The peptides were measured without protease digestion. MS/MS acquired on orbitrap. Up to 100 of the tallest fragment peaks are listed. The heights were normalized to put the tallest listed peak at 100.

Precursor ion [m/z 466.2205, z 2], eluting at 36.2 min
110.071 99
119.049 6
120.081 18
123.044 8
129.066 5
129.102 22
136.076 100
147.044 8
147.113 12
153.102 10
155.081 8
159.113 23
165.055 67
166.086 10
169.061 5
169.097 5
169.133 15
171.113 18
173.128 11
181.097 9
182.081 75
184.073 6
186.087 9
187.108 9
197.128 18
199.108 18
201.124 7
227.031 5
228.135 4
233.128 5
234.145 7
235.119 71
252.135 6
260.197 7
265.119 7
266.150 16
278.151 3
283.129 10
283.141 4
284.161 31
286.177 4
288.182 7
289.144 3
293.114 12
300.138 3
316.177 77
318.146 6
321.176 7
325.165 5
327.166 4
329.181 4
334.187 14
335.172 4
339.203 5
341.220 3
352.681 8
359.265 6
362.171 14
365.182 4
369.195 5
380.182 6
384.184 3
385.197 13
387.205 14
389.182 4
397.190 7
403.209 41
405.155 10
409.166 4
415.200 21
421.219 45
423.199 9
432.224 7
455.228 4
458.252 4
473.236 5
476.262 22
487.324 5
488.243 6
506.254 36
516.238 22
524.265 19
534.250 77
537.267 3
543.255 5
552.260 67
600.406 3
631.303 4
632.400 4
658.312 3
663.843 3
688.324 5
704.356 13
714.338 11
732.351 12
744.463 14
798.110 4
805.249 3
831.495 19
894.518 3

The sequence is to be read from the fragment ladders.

At charge 2+, a precursor m/z of 466.2205 gives a neutral mass of 930.426 Da.

Starting from water plus a proton (19.018), the y series reads from the C-terminus:
y1 182.081: +163.063 = Y
y2 283.129: +101.048 = T
y3 380.182: +97.053 = P
From the final y ion to the whole peptide (MH+): 551.25 = residues not identified by this step

b series from the N-terminal end, starting value H+ (1.007):
b2 235.119: +234.112 = a gap (could be A + Y, or F + S, or H + P, in either order)
b3 334.187: +99.068 = V
b4 421.219: +87.032 = S
b5 552.260: +131.041 = M
Interval from the last b ion to the full peptide (MH+ less H2O): 361.16 = residues not identified by this step

From these steps alone: [234.112 Da]VSMPTY.

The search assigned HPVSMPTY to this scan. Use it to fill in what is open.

Gap 234.112 -> HP (234.112)
The whole peptide comes to 930.427 Da, against 930.426 measured.

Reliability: secure
Ions assigned:
immonium Y 136.08
immonium H 110.07
b5-H2O 534.25
b3-H2O 316.18
y1 182.08
b2 235.12
b5 552.26
b4 421.22
b4-H2O 403.21
PVS internal 284.16
VS-CO internal 159.11
PVSM internal 415.20
a5 524.27
PT-CO internal 171.11
PV internal 197.13
PT internal 199.11
PVS-H2O internal 266.15
PV-CO internal 169.13
y3-H2O 362.17
b3 334.19
b7-H2O 732.35
y2 283.13
PT-H2O internal 181.10
VS internal 187.11
y2-H2O 265.12
VSM internal 318.15
y3 380.18
VS-H2O internal 169.10
b6-H2O 631.30
VSM-H2O internal 300.14